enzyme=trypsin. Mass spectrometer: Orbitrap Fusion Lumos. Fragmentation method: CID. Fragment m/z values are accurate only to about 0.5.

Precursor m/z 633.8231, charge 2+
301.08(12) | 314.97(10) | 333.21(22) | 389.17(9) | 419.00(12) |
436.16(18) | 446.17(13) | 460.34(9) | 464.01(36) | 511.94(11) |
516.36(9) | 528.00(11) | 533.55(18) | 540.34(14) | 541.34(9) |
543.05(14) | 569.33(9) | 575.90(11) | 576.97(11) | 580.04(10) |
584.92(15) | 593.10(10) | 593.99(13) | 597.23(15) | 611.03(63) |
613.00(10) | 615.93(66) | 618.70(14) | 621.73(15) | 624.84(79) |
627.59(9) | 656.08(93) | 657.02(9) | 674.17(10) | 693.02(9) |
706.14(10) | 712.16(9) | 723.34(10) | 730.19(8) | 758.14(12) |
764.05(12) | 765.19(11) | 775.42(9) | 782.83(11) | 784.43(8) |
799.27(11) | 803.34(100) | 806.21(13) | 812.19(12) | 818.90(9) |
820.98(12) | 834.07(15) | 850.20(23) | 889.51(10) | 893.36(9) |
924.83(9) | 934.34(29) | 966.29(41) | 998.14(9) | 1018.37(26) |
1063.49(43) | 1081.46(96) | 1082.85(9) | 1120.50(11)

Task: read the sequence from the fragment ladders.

Precursor: m/z 633.8231; charge: 2+; neutral mass: 1265.632 Da.

Start at 19.018 (water plus a proton) and follow the y series from the C-terminus:
y? 333.21: +314.19 = a gap that fits K/Q + W (order open)
y? 446.17: +112.96 = L/I
y? 656.08: +209.91 = a gap that fits L/I + P (order open)
y? 803.34: +147.26 = F
y? 966.29: +162.95 = Y
y? 1081.46: +115.17 = D
What remains between the final y ion and the whole peptide (MH+)? 185.18 = a gap that fits A + N, or G + K/Q (order open)

b ions read from the N-terminal end; the starting point is a proton (1.007):
b? 301.08: +300.07 = a gap that fits H + Y, or N + W (order open)
b? 464.01: +162.93 = Y
b? 611.03: +147.02 = F
b? 934.34: +323.31 = a gap that fits H + W (order open)
b? 1063.49: +129.15 = E
b? 1120.50: +57.01 = G
From the final b ion to the full peptide (MH+, water subtracted): 128.13 = K/Q

Sequence with mass gaps: [gap 185.18]DYF[gap 209.91]LEG(K/Q). Any L could be I.

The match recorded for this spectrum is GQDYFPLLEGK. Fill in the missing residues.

GQ accounts for the 185.18 gap (calc. 185.080).
PL accounts for the 209.91 gap (calc. 210.137).
Total: 1265.629 Da calculated, 1265.632 Da from the precursor.

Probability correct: 99%
Fragment ions: 301.08 is b3; 333.21 is y3; 436.16 is a4; 446.17 is y4; 464.01 is b4; 593.10 is b5-H2O; 611.03 is b5; 624.84 is parent-H2O(2+); 656.08 is y6; 657.02 is y6 isotope; 803.34 is y7; 934.34 is b8; 966.29 is y8; 1063.49 is b9; 1081.46 is y9; 1120.50 is b10